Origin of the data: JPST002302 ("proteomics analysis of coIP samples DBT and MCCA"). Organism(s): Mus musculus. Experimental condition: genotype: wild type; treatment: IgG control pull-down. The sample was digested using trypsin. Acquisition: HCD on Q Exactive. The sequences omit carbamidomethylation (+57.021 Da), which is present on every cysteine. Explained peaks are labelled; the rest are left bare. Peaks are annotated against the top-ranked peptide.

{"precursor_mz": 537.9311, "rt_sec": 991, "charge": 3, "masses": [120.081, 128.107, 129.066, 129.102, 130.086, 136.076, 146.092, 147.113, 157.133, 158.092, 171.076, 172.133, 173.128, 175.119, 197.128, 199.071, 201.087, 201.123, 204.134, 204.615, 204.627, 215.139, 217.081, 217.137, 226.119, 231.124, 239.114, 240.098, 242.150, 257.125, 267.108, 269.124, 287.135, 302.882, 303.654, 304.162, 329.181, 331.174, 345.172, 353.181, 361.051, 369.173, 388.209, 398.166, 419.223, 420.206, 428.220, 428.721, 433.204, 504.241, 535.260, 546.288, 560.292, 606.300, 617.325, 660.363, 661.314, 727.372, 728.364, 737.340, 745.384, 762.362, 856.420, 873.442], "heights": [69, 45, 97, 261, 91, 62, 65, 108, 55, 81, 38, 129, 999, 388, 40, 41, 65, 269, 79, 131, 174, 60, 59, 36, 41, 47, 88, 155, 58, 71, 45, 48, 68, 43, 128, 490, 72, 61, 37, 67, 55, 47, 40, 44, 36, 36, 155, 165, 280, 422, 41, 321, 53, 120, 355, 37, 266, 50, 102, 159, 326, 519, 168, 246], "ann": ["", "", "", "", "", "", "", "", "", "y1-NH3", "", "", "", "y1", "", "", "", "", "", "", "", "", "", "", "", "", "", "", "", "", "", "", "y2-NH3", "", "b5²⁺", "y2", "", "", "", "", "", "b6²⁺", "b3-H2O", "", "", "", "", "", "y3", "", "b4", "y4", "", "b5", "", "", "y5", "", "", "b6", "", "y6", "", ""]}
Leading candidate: (+26.02)-NKHEAMITDLEER (tentative)
Observed mass: 1610.771 Da